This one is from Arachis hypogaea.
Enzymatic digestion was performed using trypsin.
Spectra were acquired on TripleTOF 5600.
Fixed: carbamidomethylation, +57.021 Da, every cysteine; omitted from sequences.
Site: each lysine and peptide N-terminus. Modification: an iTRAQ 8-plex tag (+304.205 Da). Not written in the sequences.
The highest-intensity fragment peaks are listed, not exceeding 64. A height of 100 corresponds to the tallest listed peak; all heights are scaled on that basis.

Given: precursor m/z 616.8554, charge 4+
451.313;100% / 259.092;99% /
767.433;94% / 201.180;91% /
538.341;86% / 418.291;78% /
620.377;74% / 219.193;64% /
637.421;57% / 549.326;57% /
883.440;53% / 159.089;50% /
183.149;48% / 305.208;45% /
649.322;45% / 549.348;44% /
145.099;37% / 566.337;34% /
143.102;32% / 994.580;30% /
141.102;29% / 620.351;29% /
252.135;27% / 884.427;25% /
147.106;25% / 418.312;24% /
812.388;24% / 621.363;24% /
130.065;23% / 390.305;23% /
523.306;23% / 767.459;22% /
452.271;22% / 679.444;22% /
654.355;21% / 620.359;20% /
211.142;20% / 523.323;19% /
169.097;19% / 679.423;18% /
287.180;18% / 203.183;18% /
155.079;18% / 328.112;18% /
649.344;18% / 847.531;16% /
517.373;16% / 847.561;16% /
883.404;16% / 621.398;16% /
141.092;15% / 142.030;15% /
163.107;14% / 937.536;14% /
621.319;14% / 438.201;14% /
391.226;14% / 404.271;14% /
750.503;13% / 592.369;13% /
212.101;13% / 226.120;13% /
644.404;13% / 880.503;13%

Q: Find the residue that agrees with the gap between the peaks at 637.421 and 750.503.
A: Between the peaks lies a gap of 113.082, matching leucine or isoleucine (L/I), for which the residue mass is 113.084.

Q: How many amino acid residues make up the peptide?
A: The peptide has 19 residues.

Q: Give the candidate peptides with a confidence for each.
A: IMAFIGGPATEGPAPIVSK [99%]

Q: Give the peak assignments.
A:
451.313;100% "y1" / 259.092;99% "unknown" /
767.433;94% "b4" / 201.180;91% "unknown" /
538.341;86% "y2" / 418.291;78% "b1" /
620.377;74% "b3" / 219.193;64% "unknown" /
637.421;57% "y3" / 549.326;57% "unknown" /
883.440;53% "unknown" / 159.089;50% "unknown" /
183.149;48% "unknown" / 305.208;45% "unknown" /
649.322;45% "unknown" / 549.348;44% "b2" /
145.099;37% "unknown" / 566.337;34% "unknown" /
143.102;32% "unknown" / 994.580;30% "b7" /
141.102;29% "unknown" / 620.351;29% "unknown" /
252.135;27% "unknown" / 884.427;25% "unknown" /
147.106;25% "unknown" / 418.312;24% "unknown" /
812.388;24% "unknown" / 621.363;24% "unknown" /
130.065;23% "unknown" / 390.305;23% "a1" /
523.306;23% "unknown" / 767.459;22% "unknown" /
452.271;22% "unknown" / 679.444;22% "unknown" /
654.355;21% "unknown" / 620.359;20% "unknown" /
211.142;20% "unknown" / 523.323;19% "unknown" /
169.097;19% "unknown" / 679.423;18% "unknown" /
287.180;18% "unknown" / 203.183;18% "unknown" /
155.079;18% "unknown" / 328.112;18% "unknown" /
649.344;18% "unknown" / 847.531;16% "unknown" /
517.373;16% "unknown" / 847.561;16% "y5" /
883.404;16% "unknown" / 621.398;16% "unknown" /
141.092;15% "unknown" / 142.030;15% "unknown" /
163.107;14% "unknown" / 937.536;14% "b6" /
621.319;14% "unknown" / 438.201;14% "unknown" /
391.226;14% "unknown" / 404.271;14% "unknown" /
750.503;13% "y4" / 592.369;13% "a3" /
212.101;13% "internal-GGP" / 226.120;13% "internal-GPA" /
644.404;13% "unknown" / 880.503;13% "unknown"